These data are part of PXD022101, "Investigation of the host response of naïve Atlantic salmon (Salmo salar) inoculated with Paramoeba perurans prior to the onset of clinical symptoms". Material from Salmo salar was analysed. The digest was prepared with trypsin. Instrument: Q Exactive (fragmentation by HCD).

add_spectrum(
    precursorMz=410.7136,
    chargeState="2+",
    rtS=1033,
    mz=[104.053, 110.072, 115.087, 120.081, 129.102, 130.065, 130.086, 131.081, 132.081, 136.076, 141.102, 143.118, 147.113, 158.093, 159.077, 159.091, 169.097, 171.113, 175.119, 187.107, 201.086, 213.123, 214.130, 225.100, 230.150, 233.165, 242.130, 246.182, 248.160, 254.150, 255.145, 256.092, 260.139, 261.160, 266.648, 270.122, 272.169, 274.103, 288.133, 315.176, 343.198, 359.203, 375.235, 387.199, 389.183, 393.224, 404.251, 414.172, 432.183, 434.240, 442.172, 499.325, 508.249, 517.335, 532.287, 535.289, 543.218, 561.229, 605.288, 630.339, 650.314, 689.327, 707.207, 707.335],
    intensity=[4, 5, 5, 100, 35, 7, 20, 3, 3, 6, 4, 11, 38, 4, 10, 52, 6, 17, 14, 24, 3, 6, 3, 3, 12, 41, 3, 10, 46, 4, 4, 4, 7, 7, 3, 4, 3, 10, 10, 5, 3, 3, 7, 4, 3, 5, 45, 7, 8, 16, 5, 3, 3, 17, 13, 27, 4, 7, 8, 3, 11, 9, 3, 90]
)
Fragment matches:
m/z 147.113: y(1)+
m/z 248.160: y(2)+
m/z 434.240: y(3)+
m/z 535.289: y(4)+
m/z 650.314: y(5)+
m/z 707.335: y(6)+
m/z 171.113: b(2)+
m/z 129.102: y(1)-H2O+
m/z 130.086: y(1)-NH3+
m/z 230.150: y(2)-H2O+
m/z 689.327: y(6)-H2O+
m/z 143.118: a(2)+
m/z 256.092: GDT-H2O internal
m/z 260.139: TW-CO internal
m/z 270.122: TW-H2O internal
m/z 274.103: GDT internal
m/z 288.133: TW internal
m/z 389.183: TWT internal
m/z 159.091: W immonium
Proposed sequence: IGDTWTK, 0.99
Modified residues: none | Error: -0.0 ppm | Explained intensity: 49%